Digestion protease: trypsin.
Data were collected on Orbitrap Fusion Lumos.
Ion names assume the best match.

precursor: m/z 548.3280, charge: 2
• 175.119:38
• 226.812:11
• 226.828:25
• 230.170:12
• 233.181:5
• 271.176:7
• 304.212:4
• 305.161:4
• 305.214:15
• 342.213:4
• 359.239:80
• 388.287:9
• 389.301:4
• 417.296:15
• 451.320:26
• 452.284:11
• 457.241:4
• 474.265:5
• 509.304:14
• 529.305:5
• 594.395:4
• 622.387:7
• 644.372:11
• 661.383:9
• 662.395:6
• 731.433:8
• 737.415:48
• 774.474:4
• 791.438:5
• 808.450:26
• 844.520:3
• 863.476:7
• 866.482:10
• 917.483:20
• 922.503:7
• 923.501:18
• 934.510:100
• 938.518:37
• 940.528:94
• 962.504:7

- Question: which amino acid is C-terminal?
  R (arginine).

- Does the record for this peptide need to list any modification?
  Yes. Modification(s): a TMTpro tag on the N-terminus.

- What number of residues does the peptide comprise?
  It contains 7 residues.

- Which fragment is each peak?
  y1+ 175.12, y3+ 359.24, y4+ 474.27, y6+ 644.37, b1+ 452.28, b2+ 509.30, b3+ 622.39, b4+ 737.42, b5+ 808.45, y2-NH3+ 271.18, y3-NH3+ 342.21, y4-NH3+ 457.24, a3+ 594.40, tag ion 305.21

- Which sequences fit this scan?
  (tmtpro)-FGIDALR
Assignment confidence: confident